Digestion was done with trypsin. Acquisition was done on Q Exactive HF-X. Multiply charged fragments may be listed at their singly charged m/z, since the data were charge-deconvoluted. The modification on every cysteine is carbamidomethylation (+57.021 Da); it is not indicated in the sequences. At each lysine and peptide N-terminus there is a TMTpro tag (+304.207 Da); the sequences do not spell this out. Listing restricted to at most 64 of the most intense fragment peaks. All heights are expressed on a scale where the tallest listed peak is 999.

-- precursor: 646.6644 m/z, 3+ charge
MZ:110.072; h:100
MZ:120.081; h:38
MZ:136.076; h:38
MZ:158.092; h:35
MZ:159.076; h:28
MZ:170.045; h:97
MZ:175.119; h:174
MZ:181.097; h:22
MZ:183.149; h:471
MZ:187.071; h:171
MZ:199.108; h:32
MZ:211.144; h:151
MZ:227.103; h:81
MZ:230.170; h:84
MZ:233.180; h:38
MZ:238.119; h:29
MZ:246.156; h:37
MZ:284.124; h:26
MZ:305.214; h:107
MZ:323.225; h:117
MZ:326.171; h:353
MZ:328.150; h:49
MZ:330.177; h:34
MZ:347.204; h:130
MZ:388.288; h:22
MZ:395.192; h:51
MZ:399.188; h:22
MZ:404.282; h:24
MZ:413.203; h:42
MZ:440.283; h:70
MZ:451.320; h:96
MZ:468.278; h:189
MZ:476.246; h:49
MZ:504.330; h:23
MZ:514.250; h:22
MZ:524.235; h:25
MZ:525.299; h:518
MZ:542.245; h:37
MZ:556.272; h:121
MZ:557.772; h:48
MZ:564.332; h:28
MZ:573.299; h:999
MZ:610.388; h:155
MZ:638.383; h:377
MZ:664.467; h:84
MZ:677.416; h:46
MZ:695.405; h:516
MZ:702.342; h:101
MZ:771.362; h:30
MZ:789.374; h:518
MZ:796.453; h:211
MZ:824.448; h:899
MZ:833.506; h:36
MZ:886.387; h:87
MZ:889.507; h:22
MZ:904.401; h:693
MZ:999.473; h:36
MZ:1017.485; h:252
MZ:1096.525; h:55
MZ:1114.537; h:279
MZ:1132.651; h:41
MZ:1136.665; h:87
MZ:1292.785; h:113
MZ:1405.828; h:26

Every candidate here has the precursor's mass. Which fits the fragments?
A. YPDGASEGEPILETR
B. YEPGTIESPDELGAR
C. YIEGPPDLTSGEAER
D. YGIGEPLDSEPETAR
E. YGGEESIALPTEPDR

D

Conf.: very strong, 99%
Fragment matches: {"y1": 175.119, "y2": 246.156, "y3": 347.204, "y4": 476.246, "y5": 573.299, "y6": 702.342, "y7": 789.374, "y7^2": 395.192, "y8": 904.401, "y9": 1017.485, "y10": 1114.537, "y10^2": 557.772, "b1": 468.278, "b2": 525.299, "b3": 638.383, "b4": 695.405, "b5": 824.448, "y1-NH3": 158.092, "y3-NH3": 330.177, "y5-NH3": 556.272, "y7-H2O": 771.362, "y8-H2O": 886.387, "y9-H2O": 999.473, "y10-H2O": 1096.525, "a1": 440.283, "a3": 610.388, "a5": 796.453, "int GE-CO": 159.076, "int PL-CO": 183.149, "int GE": 187.071, "int EP-CO": 199.108, "int PL": 211.144, "int EP": 227.103, "int GEP": 284.124, "int PLD": 326.171, "int PET": 328.150, "int PETA": 399.188, "int PLDS": 413.203, "int PLDSE": 542.245, "imm(Y)": 136.076, "intact tag": 305.214}